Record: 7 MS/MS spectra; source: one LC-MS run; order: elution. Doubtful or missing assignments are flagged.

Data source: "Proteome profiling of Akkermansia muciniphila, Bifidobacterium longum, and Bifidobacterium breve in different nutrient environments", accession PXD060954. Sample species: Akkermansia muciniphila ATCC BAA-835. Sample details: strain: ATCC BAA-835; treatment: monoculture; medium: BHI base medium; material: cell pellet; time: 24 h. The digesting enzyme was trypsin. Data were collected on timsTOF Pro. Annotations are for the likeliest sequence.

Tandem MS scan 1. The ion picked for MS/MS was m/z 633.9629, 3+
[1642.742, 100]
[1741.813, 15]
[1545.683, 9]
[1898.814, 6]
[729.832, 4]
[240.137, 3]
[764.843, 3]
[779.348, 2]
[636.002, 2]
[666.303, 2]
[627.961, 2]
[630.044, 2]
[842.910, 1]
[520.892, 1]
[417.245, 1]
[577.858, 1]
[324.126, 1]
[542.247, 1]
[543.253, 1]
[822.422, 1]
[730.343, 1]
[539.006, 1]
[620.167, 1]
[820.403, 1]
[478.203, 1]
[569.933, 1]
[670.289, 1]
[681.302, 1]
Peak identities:
m/z 417.25: y3
m/z 543.25: y8(2+)
m/z 729.83: y13(2+)
m/z 1545.68: y14
m/z 1642.74: y15
m/z 1741.81: y16
m/z 764.84: y14-NH3(2+)
m/z 627.96: precursor-H2O(3+)
Best candidate: ASVPSGASTGEHEAW[+15.9949]ELR
Estimated confidence: 35%

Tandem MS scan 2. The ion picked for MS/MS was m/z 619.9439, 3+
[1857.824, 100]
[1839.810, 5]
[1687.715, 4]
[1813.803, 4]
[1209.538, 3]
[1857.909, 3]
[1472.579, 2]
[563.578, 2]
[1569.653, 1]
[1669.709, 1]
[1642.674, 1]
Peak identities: nothing assigned
Best candidate: unknown

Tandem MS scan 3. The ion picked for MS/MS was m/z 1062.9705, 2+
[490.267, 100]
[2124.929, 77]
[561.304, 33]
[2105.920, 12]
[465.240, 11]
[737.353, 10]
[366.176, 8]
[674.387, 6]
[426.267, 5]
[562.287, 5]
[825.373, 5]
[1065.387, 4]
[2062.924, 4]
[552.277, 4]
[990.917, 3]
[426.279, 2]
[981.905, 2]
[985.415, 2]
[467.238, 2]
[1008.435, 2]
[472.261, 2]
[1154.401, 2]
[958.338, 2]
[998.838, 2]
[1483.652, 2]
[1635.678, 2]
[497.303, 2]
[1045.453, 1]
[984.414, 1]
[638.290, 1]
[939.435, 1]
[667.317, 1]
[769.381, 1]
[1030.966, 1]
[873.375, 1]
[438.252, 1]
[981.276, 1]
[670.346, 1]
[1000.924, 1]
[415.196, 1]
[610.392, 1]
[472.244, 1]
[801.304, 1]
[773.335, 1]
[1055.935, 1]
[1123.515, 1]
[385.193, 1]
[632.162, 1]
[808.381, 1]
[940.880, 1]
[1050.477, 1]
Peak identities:
m/z 490.27: y4
m/z 561.30: y5
m/z 674.39: y6
m/z 825.37: y7
m/z 366.18: b3
m/z 465.24: b4
m/z 552.28: b5
m/z 737.35: b7
m/z 984.41: b9
m/z 1635.68: b15
m/z 426.27: y4-CH4SO
m/z 497.30: y5-CH4SO
m/z 610.39: y6-CH4SO
m/z 1123.52: y10-H2O
m/z 1030.97: precursor-CH4SO(2+)
m/z 2124.93: precursor
m/z 415.20: int APM[+15.9949]V
Best candidate: HDIVSNASC[+57.0215]TTNC[+47.9847]LAPM[+15.9949]VK
Estimated confidence: 85%
Alternative assignments: HDIVSNASC[+57.0215]TTNC[+47.9847]LAP[+15.9949]MVK (5%)
The peaks do not settle the modification site.
Taxon: Akkermansia muciniphila

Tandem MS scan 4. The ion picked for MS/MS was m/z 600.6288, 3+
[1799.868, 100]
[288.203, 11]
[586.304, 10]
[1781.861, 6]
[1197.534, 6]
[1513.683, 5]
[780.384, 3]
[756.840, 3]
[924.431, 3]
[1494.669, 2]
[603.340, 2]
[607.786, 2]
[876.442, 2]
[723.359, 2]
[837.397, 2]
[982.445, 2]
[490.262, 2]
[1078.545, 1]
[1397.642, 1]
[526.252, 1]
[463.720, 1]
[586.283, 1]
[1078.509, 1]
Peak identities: nothing assigned
Best candidate: unidentified

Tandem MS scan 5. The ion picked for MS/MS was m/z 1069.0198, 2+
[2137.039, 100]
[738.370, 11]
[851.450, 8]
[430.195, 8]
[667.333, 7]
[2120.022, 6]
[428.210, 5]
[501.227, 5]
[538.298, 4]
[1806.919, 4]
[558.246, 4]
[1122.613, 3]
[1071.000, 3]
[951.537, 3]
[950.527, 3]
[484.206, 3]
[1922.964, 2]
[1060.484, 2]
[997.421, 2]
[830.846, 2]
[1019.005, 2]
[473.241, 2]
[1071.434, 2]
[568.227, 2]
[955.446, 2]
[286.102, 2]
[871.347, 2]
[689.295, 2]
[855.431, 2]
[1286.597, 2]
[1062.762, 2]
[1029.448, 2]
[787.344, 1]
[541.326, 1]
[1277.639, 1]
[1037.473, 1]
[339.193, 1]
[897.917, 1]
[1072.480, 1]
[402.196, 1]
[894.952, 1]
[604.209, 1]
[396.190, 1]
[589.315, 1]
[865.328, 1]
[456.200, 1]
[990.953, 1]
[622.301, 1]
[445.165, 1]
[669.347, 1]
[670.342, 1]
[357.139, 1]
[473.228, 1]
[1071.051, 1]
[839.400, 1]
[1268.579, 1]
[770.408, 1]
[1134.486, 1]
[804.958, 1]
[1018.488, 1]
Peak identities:
m/z 538.30: y4
m/z 667.33: y5
m/z 738.37: y6
m/z 851.45: y7
m/z 950.53: y8
m/z 1122.61: y10
m/z 1806.92: y18
m/z 1018.49: y20(2+)
m/z 430.20: b4
m/z 501.23: b5
m/z 558.25: b6
m/z 1286.60: b14
m/z 894.95: y18-H2O(2+)
m/z 484.21: b5-NH3
m/z 997.42: b11-H2O
m/z 1268.58: b14-H2O
m/z 402.20: a4
m/z 2137.04: precursor
m/z 357.14: int DGTT[-18.0106]
m/z 951.54: y8 13C
Best candidate: TNDVAGDGTT[-18.0106]TATVLAESIYR
Estimated confidence: 25%
Alternative assignments: TNDVAGDGT[-18.0106]TTATVLAESIYR (25%); TNDVAGDGTTT[-18.0106]ATVLAESIYR (25%); TNDVAGD[-18.0106]GTTTATVLAESIYR (15%)
The peaks do not settle the modification site.
Taxon: Akkermansia muciniphila

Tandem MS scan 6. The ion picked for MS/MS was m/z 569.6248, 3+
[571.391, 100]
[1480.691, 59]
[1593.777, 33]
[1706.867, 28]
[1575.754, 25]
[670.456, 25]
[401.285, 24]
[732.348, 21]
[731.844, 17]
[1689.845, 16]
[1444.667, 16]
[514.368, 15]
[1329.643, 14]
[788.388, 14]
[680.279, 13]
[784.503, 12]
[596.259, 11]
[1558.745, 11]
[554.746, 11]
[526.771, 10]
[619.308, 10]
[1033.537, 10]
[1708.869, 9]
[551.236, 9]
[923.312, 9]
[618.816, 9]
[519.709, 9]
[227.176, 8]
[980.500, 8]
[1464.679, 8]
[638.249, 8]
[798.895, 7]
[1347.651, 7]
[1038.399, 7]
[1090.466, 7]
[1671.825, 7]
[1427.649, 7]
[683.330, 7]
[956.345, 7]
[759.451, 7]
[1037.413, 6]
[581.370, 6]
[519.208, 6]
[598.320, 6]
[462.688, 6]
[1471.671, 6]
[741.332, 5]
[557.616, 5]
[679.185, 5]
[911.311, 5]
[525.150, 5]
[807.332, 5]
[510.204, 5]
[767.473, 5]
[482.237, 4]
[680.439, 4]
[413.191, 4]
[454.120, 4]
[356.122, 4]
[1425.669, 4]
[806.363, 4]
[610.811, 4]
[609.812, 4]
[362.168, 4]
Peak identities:
m/z 401.29: y3
m/z 514.37: y4
m/z 571.39: y5
m/z 670.46: y6
m/z 784.50: y7
m/z 980.50: y9
m/z 618.82: y12(2+)
m/z 683.33: y13(2+)
m/z 1480.69: y14
m/z 1593.78: y15
m/z 227.18: b2
m/z 1037.41: b10
m/z 767.47: y7-NH3
m/z 482.24: y9-NH3(2+)
m/z 1033.54: y10-H2O
m/z 609.81: y12-H2O(2+)
m/z 1347.65: y13-H2O
m/z 731.84: y14-H2O(2+)
m/z 732.35: y14-NH3(2+)
m/z 1575.75: y15-H2O
m/z 788.39: y15-H2O(2+)
m/z 1706.87: precursor
Best candidate: LLDEGQAGDNVGLLLR + an aluminium ion in place of three protons (+23.958 Da) (site open)
Estimated confidence: 90%
Taxon: Akkermansia muciniphila

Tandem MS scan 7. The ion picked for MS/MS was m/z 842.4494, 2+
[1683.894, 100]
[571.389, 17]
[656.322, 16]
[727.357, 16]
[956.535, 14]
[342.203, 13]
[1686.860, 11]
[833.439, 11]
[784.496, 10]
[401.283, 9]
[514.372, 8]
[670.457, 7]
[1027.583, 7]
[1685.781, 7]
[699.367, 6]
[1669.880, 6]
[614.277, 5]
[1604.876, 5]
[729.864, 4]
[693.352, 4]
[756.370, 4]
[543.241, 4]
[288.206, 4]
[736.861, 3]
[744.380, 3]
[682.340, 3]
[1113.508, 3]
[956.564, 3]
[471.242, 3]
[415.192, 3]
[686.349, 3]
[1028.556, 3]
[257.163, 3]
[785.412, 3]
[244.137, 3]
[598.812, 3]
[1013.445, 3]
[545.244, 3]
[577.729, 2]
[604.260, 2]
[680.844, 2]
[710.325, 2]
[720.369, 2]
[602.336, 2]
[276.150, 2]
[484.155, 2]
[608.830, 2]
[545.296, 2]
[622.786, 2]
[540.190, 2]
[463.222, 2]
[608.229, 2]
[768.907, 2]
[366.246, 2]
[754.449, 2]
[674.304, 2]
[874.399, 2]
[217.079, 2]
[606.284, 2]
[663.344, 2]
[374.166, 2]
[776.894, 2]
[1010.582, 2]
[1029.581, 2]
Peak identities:
m/z 288.21: y2
m/z 401.28: y3
m/z 514.37: y4
m/z 571.39: y5
m/z 670.46: y6
m/z 784.50: y7
m/z 956.54: y9
m/z 1027.58: y10
m/z 785.41: y15(2+)
m/z 342.20: b3
m/z 471.24: b4
m/z 656.32: b6
m/z 727.36: b7
m/z 1013.45: b10
m/z 776.89: y15-NH3(2+)
m/z 710.33: b7-NH3
m/z 699.37: a7
m/z 833.44: precursor-NH3(2+)
Best candidate: LLDEGQAGDNVGLLLR with an M+1 precursor
Estimated confidence: 90%
Taxon: Akkermansia muciniphila